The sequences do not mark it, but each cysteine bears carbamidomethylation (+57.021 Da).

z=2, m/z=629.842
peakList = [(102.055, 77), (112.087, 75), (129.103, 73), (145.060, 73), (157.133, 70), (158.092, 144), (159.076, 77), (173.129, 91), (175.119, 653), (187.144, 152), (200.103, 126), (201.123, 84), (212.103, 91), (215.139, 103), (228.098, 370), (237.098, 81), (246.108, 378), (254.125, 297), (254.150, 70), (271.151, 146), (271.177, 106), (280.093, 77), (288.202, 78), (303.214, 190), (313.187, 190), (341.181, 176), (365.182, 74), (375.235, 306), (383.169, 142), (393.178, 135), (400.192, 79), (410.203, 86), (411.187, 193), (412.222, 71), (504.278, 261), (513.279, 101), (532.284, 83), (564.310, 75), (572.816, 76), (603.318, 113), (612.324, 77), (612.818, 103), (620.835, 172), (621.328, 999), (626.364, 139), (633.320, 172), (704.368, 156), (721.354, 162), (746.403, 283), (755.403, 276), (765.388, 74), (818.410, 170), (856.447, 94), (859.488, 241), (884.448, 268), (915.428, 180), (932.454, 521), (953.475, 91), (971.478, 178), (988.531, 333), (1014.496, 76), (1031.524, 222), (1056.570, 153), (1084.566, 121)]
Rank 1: NREILEESLR, 99%
Theoretical neutral mass: 1257.6677 Da; Bonds covered: 9 of 9; Protein: Programmed cell death 6-interacting protein (Pdcd6ip, Q9WU78); Organism: Mus musculus; Precursor neutral mass: 1257.669 Da; Residues the ladder does not order: none
Fragment matches:
| m/z | ion |
|---|---|
| 175.119 | y1 |
| 288.202 | y2 |
| 375.235 | y3 |
| 504.278 | y4 |
| 633.320 | y5 |
| 746.403 | y6 |
| 859.488 | y7 |
| 988.531 | y8 |
| 572.816 | y9(2+) |
| 271.151 | b2 |
| 400.192 | b3 |
| 513.279 | b4 |
| 626.364 | b5 |
| 755.403 | b6 |
| 884.448 | b7 |
| 971.478 | b8 |
| 1084.566 | b9 |
| 158.092 | y1-NH3 |
| 271.177 | y2-NH3 |
| 564.310 | y9-NH3(2+) |
| 254.125 | b2-NH3 |
| 383.169 | b3-NH3 |
| 953.475 | b8-H2O |
| 856.447 | a7 |
| 1056.570 | a9 |
| 620.835 | parent-H2O(2+) |
| 621.328 | parent-NH3(2+) |
| 173.129 | int. SL-CO |
| 201.123 | int. SL |
| 102.055 | Imm-E |
| 112.087 | Imm-R-NH3 |

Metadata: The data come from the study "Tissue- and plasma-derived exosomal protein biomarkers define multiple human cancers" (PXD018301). Species listed for the study: Homo sapiens and Mus musculus. The study profiles the proteome of exosomes and exomeres from cancer cell lines, tissue explants, plasma and other bodily fluids to find pan-exosome markers and cancer-specific exosomal protein biomarkers. The sample: strain: 4T1 (breast cancer cell line); material: exosomes from cell culture supernatant; extract: sequential ultracentrifugation, tryptic digest. Cleavage enzyme: trypsin. Peptide fragmentation: HCD.